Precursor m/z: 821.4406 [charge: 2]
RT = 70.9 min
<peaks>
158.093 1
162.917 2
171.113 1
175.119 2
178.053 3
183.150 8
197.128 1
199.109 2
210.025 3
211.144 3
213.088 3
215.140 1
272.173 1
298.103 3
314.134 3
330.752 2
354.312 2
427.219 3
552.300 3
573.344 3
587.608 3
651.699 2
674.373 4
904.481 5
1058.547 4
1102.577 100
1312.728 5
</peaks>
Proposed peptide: LTDPIPTTETSITPR
How sure: very strong, 99%
Mods: none
Chemical formula: C71H120N18O26
Calculated monoisotopic mass: 1640.8621 Da
Mass error: +2.8 ppm
Explained intensity: 85%
Bonds covered: 9 of 14
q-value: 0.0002
Order taken from the database: L1-T2, P6-T7, T8-E9, S11-T13
Marked peaks:
175.119  y1
272.173  y2
573.344  y5
674.373  y6
904.481  y8
1102.577  y10
1312.728  y12
215.140  b2
427.219  b4
158.093  y1-NH3
197.128  b2-H2O
171.113  internal-PT-CO
183.150  internal-PI-CO
199.109  internal-PT
211.144  internal-PI
213.088  internal-DP
314.134  internal-TDP

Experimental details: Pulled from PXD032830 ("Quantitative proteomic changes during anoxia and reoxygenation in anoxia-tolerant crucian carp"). Conditions of this sample: organism: Carassius carassius. Proteins were cut into peptides with trypsin. Mass spectrometer: Q Exactive.